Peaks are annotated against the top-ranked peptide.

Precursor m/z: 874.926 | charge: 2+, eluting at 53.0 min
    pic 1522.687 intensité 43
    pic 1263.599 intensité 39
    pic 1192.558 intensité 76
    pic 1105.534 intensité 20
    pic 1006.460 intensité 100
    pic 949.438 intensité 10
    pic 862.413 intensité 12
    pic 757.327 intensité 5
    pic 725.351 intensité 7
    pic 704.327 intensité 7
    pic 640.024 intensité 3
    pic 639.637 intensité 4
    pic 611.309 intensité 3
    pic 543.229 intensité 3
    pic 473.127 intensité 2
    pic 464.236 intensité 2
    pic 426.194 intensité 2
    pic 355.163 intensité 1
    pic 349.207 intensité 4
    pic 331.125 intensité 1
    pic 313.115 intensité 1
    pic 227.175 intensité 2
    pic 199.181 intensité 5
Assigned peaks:
y3 +TTK	349.21
y4 +D	464.24
y5 +F	611.31
y6 +N	725.35
y7 +H	862.41
y8 +S	949.44
y9 +G	1006.46
y10 +V	1105.53
y11 +S	1192.56
y12 +A	1263.60
y14++ +GS	704.33
y15 +D	1522.69
b2 +LL	227.18
a2	199.18
internal DGSA	331.13
Matches: {"LLDGSASVGSHNFDTTK": "99%"}
Theoretical neutral mass: 1747.8377 Da
Bond coverage: 12 of 16
Measured neutral mass: 1747.837 Da

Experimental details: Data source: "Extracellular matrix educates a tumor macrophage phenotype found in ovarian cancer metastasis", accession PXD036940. This sample is of Homo sapiens origin. The sample: clinical group: ovarian cancer metastasis; extract: ECM enrichment, urea solubilization, trypsin digest. Protein cleavage by trypsin. Recorded on Q Exactive.